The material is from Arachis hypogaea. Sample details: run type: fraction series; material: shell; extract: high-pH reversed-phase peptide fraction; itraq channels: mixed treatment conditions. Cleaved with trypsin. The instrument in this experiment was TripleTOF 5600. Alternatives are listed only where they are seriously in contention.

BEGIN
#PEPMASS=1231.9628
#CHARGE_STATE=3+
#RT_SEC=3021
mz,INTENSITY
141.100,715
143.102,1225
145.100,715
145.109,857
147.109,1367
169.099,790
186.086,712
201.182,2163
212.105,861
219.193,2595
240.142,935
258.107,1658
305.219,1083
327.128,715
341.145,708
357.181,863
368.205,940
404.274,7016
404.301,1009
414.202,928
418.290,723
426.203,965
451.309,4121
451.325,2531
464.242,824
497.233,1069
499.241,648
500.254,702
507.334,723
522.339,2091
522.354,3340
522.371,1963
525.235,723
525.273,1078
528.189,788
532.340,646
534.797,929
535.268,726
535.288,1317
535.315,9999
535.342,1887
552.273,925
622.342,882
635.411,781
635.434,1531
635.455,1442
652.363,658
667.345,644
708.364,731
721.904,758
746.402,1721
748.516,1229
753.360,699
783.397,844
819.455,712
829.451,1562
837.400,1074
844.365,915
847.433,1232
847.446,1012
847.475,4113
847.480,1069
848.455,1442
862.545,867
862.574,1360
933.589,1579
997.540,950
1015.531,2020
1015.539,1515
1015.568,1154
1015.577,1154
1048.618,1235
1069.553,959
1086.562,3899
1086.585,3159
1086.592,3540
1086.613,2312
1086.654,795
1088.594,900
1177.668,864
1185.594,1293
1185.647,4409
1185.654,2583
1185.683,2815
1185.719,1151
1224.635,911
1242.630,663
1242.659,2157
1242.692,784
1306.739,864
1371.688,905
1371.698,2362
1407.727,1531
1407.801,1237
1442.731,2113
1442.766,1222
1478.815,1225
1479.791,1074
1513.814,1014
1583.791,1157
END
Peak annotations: y1+ at 451.325, y2+ at 522.354, y3+ at 635.434, y4+ at 748.516, y5+ at 862.574, y6+ at 933.589, y7+ at 1048.618, y8+ at 1177.668, y9+ at 1306.739, y11+ at 1478.815, b1+ at 404.274, b2+ at 535.315, b5+ at 847.475, b7+ at 1015.568, b8+ at 1086.592, b9+ at 1185.654, b10+ at 1242.692, b11+ at 1371.698, b12+ at 1442.766, b13+ at 1513.814, b5-H2O+ at 829.451, b7-H2O+ at 997.540, b8-NH3+ at 1069.553, b14-NH3+ at 1583.791, a2+ at 507.334, GGA internal at 186.086, GEA internal at 258.107, PNTPAA internal at 552.273
Plausible peptides:
1) (itraq8)-VMPNTPAAVGEAASVMSLGGAATEEDANLIAK(itraq8) [99%]
Mods: an iTRAQ 8-plex tag on the N-terminus and an iTRAQ 8-plex tag on K32; Molecular formula: C144[13C]14H265N41[15N]2O53S2; Theoretical neutral mass: 3692.9215 Da; Matched intensity: 38%; Bonds covered: 20 of 31; Measured neutral mass: 3692.867 Da